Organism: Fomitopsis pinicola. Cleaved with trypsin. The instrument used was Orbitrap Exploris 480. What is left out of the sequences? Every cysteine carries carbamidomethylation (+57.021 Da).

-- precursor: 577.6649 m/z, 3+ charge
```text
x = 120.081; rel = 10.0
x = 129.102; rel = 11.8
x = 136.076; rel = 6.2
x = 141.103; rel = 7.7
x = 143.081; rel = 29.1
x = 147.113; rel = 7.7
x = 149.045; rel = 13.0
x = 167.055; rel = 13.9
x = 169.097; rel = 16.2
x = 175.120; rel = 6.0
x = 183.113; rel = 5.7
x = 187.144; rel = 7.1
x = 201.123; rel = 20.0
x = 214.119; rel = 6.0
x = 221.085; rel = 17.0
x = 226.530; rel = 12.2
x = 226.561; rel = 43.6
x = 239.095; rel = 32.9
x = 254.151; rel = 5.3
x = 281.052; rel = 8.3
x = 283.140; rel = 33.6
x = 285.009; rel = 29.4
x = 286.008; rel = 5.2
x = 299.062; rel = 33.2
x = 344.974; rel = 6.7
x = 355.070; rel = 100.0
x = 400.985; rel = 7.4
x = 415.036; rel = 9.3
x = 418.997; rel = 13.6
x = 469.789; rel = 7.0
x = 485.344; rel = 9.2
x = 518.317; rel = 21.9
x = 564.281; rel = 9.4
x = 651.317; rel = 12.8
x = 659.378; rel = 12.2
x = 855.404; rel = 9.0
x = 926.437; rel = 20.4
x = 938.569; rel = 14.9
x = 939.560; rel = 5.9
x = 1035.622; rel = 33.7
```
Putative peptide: AAASLPANPPADVAPLKK
Conf.: high
Close rivals: none found
PTMs: none
Explained intensity: 28%
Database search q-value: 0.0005
Source protein: Mitochondrial carrier (FOMPIDRAFT_1133094, S8DV41)
Observed mass: 1729.973 Da
Peptide ends: one end was not made by the enzyme
Fragment annotation:
  129.102 y(1)-H2O
  143.081 b(2)
  147.113 y(1)
  214.119 b(3)
  283.140 b(4)-H2O
  469.789 y(9)++
  485.344 y(4)
  518.317 y(10)++
  659.378 y(13)++
  938.569 y(9)
  1035.622 y(10)